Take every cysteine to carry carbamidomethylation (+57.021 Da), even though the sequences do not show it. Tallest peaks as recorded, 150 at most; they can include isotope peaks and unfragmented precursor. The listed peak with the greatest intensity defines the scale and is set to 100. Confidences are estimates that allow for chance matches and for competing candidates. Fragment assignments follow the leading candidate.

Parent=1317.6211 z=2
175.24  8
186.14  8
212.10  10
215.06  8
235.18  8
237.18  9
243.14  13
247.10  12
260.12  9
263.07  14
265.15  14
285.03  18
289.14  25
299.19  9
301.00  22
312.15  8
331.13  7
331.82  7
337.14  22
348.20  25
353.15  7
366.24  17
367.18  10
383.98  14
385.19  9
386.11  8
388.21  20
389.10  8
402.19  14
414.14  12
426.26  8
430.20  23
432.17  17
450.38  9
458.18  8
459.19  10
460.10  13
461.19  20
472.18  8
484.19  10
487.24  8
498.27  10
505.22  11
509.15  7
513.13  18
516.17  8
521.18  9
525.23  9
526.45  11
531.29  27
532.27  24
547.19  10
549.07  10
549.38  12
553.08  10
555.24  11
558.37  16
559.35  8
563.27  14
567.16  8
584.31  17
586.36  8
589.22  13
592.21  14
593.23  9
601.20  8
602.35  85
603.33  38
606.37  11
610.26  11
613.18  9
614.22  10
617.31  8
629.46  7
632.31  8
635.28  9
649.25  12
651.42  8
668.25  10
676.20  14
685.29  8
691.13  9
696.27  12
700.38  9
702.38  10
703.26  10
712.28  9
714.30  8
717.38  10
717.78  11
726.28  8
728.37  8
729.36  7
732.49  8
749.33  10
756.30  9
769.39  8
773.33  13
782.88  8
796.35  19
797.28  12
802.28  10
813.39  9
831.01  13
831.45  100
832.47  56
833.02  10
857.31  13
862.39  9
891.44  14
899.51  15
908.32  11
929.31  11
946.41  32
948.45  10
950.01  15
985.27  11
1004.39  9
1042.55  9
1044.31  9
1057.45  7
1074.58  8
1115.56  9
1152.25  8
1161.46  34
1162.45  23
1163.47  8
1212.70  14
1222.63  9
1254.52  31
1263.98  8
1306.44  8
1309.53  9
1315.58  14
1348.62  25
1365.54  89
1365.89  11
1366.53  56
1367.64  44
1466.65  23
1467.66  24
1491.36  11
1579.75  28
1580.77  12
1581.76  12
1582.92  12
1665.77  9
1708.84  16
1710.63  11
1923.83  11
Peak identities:
175.24  y1
289.14  y2
388.21  y3
602.35  y5
717.38  y6
831.45  y8
946.41  y9
1074.58  y10
1161.46  y11
1365.54  y13
1466.65  y14
1579.75  y15
1708.84  y16
263.07  b2
549.07  b5
712.28  b6
584.31  y5-H2O
700.38  y6-NH3
1057.45  y10-NH3
1348.62  y13-NH3
430.20  b4-H2O
531.29  b5-H2O
796.35  b7-NH3
908.32  b8-H2O
1309.53  b12-NH3
235.18  a2
521.18  a5
813.39  b7 or y8-H2O
603.33  y5 13C
797.28  b7-NH3 13C
832.47  y8 13C
1162.45  y11 13C
1467.66  y14 13C
1580.77  y15 13C
Proposed sequence: FDGQTYTLELTGFSQDGGDTLVNR (0.99)
Modifications: none
Calculated mass: 2633.2245 Da
Precursor error: +1.2 ppm
Explained intensity: 38%
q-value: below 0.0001
From protein: Peptidase-like (Tery_1891, Q114C7)
Residues: 143-166
Species: Trichodesmium erythraeum
Measured neutral mass: 2633.228 Da

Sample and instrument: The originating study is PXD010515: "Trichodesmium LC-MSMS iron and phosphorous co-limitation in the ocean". Organism(s): Trichodesmium erythraeum IMS101. The sample: strain: IMS101. The peptides result from digestion with trypsin. The mass spectrometer used for acquisition was Orbitrap Fusion. The fragment scans are low resolution (about ±0.5 m/z).